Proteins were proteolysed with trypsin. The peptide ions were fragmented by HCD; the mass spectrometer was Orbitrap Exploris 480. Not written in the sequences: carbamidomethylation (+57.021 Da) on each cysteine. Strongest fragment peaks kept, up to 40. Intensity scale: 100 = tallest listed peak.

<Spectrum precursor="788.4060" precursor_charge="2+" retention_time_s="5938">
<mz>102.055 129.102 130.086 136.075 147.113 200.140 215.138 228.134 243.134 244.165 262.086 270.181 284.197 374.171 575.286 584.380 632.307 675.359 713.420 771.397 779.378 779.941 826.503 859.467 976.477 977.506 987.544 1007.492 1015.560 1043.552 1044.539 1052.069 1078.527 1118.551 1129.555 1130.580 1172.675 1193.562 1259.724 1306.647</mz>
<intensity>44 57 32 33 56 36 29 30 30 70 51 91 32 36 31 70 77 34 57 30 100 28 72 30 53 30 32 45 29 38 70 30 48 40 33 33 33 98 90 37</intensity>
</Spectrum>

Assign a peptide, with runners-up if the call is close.
VGLLDADIFGPSM(ox)PK
Confidence: secure, 99%

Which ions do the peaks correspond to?
y1 = 147.113; y2 = 244.165; y5 = 575.286; y6 = 632.307; y7 = 779.378; y9 = 1007.492; y10 = 1078.527; y11 = 1193.562; y12 = 1306.647; b3 = 270.181; y1-NH3 = 130.086; y3-NH3 = 374.171; y11-CH4SO = 1129.555; a2 = 129.102; int GLL = 284.197

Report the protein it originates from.
Iron-sulfur cluster carrier protein (BT_3895, Q8A0X6, Bacteroides thetaiotaomicron), residues 130 to 144; number of other genes with the same peptide: 11.

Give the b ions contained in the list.
b3.

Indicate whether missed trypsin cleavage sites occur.
None present.